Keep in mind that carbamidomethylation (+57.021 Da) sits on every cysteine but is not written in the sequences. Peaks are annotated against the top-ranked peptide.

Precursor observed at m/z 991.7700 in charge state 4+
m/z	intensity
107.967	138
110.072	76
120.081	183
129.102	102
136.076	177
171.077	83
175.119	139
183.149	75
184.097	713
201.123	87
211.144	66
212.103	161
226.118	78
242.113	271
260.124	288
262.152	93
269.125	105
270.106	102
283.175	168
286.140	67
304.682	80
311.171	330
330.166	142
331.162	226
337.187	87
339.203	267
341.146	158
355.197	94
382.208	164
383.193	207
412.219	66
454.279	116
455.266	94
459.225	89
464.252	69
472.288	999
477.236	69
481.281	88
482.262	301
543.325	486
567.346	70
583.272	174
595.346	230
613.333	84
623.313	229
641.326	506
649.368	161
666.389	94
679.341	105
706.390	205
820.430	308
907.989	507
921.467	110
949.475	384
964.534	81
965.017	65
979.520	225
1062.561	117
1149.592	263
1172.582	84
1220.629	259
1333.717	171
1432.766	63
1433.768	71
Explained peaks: 175.12 (y1 +R); 262.15 (y2 +S); 472.29 (y4 +PL); 543.33 (y5 +A); 706.39 (y6 +Y); 820.43 (y7 +N); 949.48 (y8 +E); 1062.56 (y9 +L); 1149.59 (y10 +S); 1220.63 (y11 +A); 1333.72 (y12 +I); 260.12 (b3 +TSA); 331.16 (b4 +A); 641.33 (b8); 979.52 (b11 +PLQ); 454.28 (y4-18); 455.27 (y4-17); 171.08 (b2-18); 242.11 (b3-18); 623.31 (b8-18); 613.33 (a8); 183.15 (PL-28 internal); 201.12 (SL internal); 211.14 (PL internal); 212.10 (PN internal); 226.12 (QP internal); 269.13 (PNG internal); 311.17 (PGGV internal); 330.17 (TK(succ) internal); 339.20 (PLQ internal); 341.15 (PQD internal); 382.21 (LPNG internal); 459.23 (FTK(succ)-18 internal); 477.24 (FTK(succ) internal); 481.28 (PNGLV internal); 583.27 (PQDLE internal); 679.34 (PLQPQD internal); 120.08 (imm. F); 136.08 (imm. Y)
What it could be:
1. TSAAPGGVPLQPQDLEFTK(succ)LPNGLVIASLENYAPLSR: 90%
Chemical formula: C178H283N45O57
Error: -3.0 ppm
Bond coverage: 15 of 36
Species: Mus musculus
Neutral mass: 3963.051 Da
Residues the ladder does not order: T1-A3, P5-V8, P9-Q11, P12-V25, P34-L35

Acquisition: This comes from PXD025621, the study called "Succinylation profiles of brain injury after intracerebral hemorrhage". Biological source: Mus musculus. Brain tissue lysed in urea buffer with nicotinamide and trichostatin A, trypsin-digested, succinyllysine peptides enriched with antibody beads, C18 ZipTip desalting; EASY-nLC 1200 reverse-phase gradient, Q Exactive HF(-X) data-dependent HCD, label-free quantification. Sample details: strain: C57BL/6; material: brain tissue; treatment: sham (saline injection); time: 3 days after surgery; extract: succinyllysine-enriched peptides. Proteolytic enzyme: trypsin. These are HCD spectra acquired on Q Exactive HF.